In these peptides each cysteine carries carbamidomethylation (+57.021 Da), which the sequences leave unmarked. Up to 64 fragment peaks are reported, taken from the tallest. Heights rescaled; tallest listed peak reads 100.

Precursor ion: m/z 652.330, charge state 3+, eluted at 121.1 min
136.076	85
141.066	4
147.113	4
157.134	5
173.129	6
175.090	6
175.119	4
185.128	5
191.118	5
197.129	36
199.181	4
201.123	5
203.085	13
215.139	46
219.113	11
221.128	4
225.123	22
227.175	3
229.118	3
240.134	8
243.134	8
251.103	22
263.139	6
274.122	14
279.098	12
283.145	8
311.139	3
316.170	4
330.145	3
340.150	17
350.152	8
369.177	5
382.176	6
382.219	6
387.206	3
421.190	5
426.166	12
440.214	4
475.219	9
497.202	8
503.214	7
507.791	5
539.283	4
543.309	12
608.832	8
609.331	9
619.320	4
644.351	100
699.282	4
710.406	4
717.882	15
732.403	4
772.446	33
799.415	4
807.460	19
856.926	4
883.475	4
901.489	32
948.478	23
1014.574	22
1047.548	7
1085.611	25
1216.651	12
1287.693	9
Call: ELDYFAMALEKPQRPF - 0.99
PTMs: none | Molecular formula: C91H135N21O25S | Calculated monoisotopic mass: 1953.9659 Da | Matched intensity: 80% | Bonds covered: 11 of 15 | From protein: Phosphoglycerate kinase (pgk1, A0A8C4IFY6) | Observed mass: 1953.968 Da | Residues whose order the peaks leave open: E1-L2, P12-R14, P15-F16
Interpreted peaks:
136.076	85 <imm(Y)>
141.066	4 <?>
147.113	4 <?>
157.134	5 <AL-CO internal>
173.129	6 <?>
175.090	6 <AM-CO internal>
175.119	4 <?>
185.128	5 <AL internal>
191.118	5 <FA-CO internal>
197.129	36 <?>
199.181	4 <?>
201.123	5 <LD-CO internal>
203.085	13 <AM internal>
215.139	46 <a2>
219.113	11 <FA internal>
221.128	4 <?>
225.123	22 <b2-H2O>
227.175	3 <?>
229.118	3 <LD internal>
240.134	8 <?>
243.134	8 <b2>
251.103	22 <DY-CO internal>
263.139	6 <y2>
274.122	14 <AMA internal>
279.098	12 <DY internal>
283.145	8 <YF-CO internal>
311.139	3 <YF internal>
316.170	4 <MAL internal>
330.145	3 <?>
340.150	17 <b3-H2O>
350.152	8 <FAM internal>
369.177	5 <?>
382.176	6 <YFA internal>
382.219	6 <PQR internal>
387.206	3 <AMAL internal>
421.190	5 <FAMA internal>
426.166	12 <DYF internal>
440.214	4 <?>
475.219	9 <?>
497.202	8 <DYFA internal>
503.214	7 <b4-H2O>
507.791	5 <y8²⁺>
539.283	4 <?>
543.309	12 <y9²⁺>
608.832	8 <y10²⁺>
609.331	9 <y10²⁺ iso1>
619.320	4 <?>
644.351	100 <y5>
699.282	4 <?>
710.406	4 <?>
717.882	15 <y12²⁺>
732.403	4 <?>
772.446	33 <y6>
799.415	4 <y13²⁺>
807.460	19 <?>
856.926	4 <y14²⁺>
883.475	4 <y7-H2O>
901.489	32 <y7>
948.478	23 <?>
1014.574	22 <y8>
1047.548	7 <?>
1085.611	25 <y9>
1216.651	12 <y10>
1287.693	9 <y11>

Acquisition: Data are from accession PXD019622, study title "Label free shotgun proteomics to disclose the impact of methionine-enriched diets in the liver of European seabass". Species: Dicentrarchus labrax. Conditions of this sample: material: liver; time: 85 days of feeding. Protease for the digest: trypsin. MS instrument: Q Exactive.